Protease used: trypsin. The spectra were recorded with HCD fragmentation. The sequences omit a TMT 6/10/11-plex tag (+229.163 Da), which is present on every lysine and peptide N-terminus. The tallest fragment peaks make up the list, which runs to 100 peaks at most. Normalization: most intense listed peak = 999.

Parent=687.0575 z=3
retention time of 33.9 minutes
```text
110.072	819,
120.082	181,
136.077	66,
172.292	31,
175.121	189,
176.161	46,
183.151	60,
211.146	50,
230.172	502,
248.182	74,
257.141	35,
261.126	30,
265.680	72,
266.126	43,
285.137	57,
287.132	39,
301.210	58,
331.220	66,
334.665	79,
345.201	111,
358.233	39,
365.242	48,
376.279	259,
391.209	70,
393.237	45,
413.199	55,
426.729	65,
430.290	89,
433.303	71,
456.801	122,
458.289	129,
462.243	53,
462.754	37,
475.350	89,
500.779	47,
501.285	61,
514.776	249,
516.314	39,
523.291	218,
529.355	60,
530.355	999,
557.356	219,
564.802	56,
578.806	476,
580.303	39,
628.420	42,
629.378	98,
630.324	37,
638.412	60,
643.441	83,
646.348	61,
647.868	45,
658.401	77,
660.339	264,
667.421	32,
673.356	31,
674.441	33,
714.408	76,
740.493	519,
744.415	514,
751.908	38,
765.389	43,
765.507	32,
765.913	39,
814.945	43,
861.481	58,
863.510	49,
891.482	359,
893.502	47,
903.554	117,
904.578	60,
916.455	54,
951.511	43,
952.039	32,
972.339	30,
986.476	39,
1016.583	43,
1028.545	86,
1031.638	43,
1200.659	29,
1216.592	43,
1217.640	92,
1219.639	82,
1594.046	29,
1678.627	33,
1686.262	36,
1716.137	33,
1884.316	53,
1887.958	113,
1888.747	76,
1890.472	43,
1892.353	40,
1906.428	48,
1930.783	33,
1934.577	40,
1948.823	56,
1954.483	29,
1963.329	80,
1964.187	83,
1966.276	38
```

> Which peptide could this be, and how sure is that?
QSALDFHQYPIPGK, probability 0.99

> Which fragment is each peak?
110.072 → imm H
120.082 → imm F
136.077 → imm Y
183.151 → int(PI-CO)
211.146 → int(PI)
230.172 → cleaved tag
257.141 → int(FH-CO)
261.126 → int(YP)
265.680 → y3^2
266.126 → int(HQ)
285.137 → int(FH)
358.233 → b1
376.279 → y1
413.199 → int(FHQ)
433.303 → y2
514.776 → b7^2
516.314 → y7^2
530.355 → y3
578.806 → b8^2
643.441 → y4
660.339 → b9^2
740.493 → y5
744.415 → b5
891.482 → b6
903.554 → y6
1028.545 → b7

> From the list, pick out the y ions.
y1, y2, y3, y4, y5, y6 and y7.

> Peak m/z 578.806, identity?
The signal at m/z 578.806 corresponds to b8^2, namely the first 8 residues (QSALDFHQ), charge 2+.

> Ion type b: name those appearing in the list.
b1, b5, b6, b7, b8 and b9.